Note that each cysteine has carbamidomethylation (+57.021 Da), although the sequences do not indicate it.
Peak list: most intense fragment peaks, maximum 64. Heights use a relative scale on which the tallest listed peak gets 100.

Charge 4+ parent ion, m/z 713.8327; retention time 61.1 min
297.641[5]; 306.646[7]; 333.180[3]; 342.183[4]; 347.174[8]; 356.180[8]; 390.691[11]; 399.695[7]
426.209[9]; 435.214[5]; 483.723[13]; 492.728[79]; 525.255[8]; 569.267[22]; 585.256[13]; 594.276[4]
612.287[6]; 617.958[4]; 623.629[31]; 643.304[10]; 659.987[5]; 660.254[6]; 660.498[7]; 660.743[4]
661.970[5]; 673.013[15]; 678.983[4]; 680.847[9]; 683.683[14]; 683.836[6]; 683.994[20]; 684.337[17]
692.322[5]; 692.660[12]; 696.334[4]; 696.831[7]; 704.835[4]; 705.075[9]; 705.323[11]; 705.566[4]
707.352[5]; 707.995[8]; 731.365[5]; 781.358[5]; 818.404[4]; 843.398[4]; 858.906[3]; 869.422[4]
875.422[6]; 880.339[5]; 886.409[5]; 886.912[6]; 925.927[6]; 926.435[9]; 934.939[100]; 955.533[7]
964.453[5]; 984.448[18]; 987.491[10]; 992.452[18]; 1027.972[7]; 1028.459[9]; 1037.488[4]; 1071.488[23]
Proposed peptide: [+43.0058]-SRTHSVSADPSCRPGPGGQGPESATWK 0.35
Measured neutral mass: 2851.302 Da
Interpreted peaks: 934.94 [y18^2+], 492.73 [b9^2+], 623.63 [y18^3+], 1071.49 [y21^2+], 992.45 [y19^2+], 984.45 [b9], 483.72 [b9-H2O^2+], 390.69 [b7-H2O^2+], 426.21 [b8-H2O^2+], 926.44 [y18-H2O^2+ isotope], 356.18 [b6^2+], 347.17 [b6-H2O^2+], 525.26 [b4], 1027.97 [y20^2+], 399.70 [b7^2+], 306.65 [b5^2+], 886.91 [y17^2+ isotope], 875.42 [y8], 925.93 [y18-H2O^2+], 612.29 [b5], 661.97 [y19^3+], 297.64 [b5-H2O^2+], 435.21 [b8^2+], 781.36 [b7-NH3], 886.41 [y17^2+], 818.40 [y7], 678.98 [b20^3+], 869.42 [b8], 594.28 [b5-H2O]

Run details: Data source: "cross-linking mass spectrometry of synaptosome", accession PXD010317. The sample was prepared from Mus musculus. Protease for the digest: trypsin. Instrument: LTQ Orbitrap Elite; fragmentation: CID.